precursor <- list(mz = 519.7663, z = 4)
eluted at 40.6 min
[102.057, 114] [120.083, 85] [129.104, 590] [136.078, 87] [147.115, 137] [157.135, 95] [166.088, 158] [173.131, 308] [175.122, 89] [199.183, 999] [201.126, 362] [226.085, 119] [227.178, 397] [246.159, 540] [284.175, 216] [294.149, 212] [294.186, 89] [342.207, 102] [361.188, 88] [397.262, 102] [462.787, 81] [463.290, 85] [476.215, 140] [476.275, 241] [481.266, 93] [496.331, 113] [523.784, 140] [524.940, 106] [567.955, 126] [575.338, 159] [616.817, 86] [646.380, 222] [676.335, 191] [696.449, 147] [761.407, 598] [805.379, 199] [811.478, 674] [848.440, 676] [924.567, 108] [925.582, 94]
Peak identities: y2 at 246.159; y7 at 805.379; y6 at 676.335; y4 at 476.215; y9++ at 523.784; b2-H2O at 226.085; a1 at 102.057; y1 at 175.122; y3 at 361.188; y11++ at 616.817
Proposed peptide: ENLEETKADLKESIDDAR, 90%
Matched intensity: 19%
Source protein: CAP-Gly protein (RAK27_13375, A0AAW9K871)
Precursor neutral mass: 2075.036 Da
Stretches of unproven order: E1-K7, A8-D9, L10-K11, S13-I14
Likely co-fragmented peptide: LLDTVVIHK, charge 2, m/z 519.33; its peaks: y1 at 147.115; b2 at 227.178; y2 at 284.175; b3 at 342.207; y3 at 397.262; y4 at 496.331; y6 at 696.449; y7 at 811.478; y8 at 924.567

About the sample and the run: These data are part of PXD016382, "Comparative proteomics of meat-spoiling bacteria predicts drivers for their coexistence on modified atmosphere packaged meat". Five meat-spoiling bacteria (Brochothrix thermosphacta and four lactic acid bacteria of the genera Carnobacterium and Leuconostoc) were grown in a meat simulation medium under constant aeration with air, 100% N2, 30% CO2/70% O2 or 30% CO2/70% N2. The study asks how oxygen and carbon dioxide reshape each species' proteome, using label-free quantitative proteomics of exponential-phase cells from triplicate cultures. Recorded for this sample: material: bacterial cells; medium: meat simulation medium; time: exponential growth phase. The sample was digested using trypsin. Spectra from Q Exactive HF-X, fragmentation method HCD.